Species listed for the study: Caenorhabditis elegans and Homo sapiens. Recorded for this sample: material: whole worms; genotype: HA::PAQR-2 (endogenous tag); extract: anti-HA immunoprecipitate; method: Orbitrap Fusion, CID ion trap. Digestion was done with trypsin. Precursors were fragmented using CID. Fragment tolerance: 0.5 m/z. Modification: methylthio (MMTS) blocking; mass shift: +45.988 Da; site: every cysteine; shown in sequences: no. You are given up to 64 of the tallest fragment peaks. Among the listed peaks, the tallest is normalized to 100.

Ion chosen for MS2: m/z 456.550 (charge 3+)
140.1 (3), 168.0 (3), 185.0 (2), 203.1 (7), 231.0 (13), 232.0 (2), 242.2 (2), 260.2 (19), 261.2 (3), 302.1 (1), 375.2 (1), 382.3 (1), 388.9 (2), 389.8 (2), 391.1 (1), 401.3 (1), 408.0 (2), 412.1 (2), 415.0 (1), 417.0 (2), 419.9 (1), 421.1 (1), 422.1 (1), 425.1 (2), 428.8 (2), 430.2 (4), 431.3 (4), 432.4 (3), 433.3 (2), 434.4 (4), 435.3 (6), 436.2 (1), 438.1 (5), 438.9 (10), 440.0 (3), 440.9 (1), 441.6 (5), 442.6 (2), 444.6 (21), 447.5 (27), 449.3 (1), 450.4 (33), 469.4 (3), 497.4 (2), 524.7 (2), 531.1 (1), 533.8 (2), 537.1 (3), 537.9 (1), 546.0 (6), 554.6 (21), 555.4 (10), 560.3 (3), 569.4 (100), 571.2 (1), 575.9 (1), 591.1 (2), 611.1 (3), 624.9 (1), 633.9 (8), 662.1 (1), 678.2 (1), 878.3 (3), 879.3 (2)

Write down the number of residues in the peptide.
The peptide has 12 residues.

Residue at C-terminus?
Lysine, K.

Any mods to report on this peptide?
Yes. To be listed: oxidation on M5.

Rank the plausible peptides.
TEAEM(+15.99)KASEDLK - 99%

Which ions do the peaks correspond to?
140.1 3 none
168.0 3 none
185.0 2 none
203.1 7 a2
231.0 13 b2
232.0 2 none
242.2 2 y2-H2O
260.2 19 y2
261.2 3 none
302.1 1 none
375.2 1 none
382.3 1 none
388.9 2 none
389.8 2 none
391.1 1 none
401.3 1 none
408.0 2 none
412.1 2 none
415.0 1 none
417.0 2 none
419.9 1 none
421.1 1 none
422.1 1 none
425.1 2 none
428.8 2 none
430.2 4 none
431.3 4 none
432.4 3 none
433.3 2 none
434.4 4 none
435.3 6 none
436.2 1 none
438.1 5 none
438.9 10 none
440.0 3 none
440.9 1 none
441.6 5 none
442.6 2 none
444.6 21 none
447.5 27 none
449.3 1 none
450.4 33 p-H2O³⁺
469.4 3 y8²⁺
497.4 2 none
524.7 2 none
531.1 1 none
533.8 2 y9²⁺
537.1 3 none
537.9 1 none
546.0 6 none
554.6 21 b10²⁺
555.4 10 none
560.3 3 none
569.4 100 y10²⁺
571.2 1 none
575.9 1 none
591.1 2 none
611.1 3 none
624.9 1 none
633.9 8 y11²⁺
662.1 1 none
678.2 1 none
878.3 3 none
879.3 2 none

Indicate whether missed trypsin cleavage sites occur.
1 in total, after K6.

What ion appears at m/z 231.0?
The identity of the m/z 231.0 peak is b2: the first 2 residues (TE), charge 1+.

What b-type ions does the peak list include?
b2 and b10.

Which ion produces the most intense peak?
m/z 569.4 is assigned as y10²⁺, that is, the last 10 residues (AEMKASEDLK), charge 2+.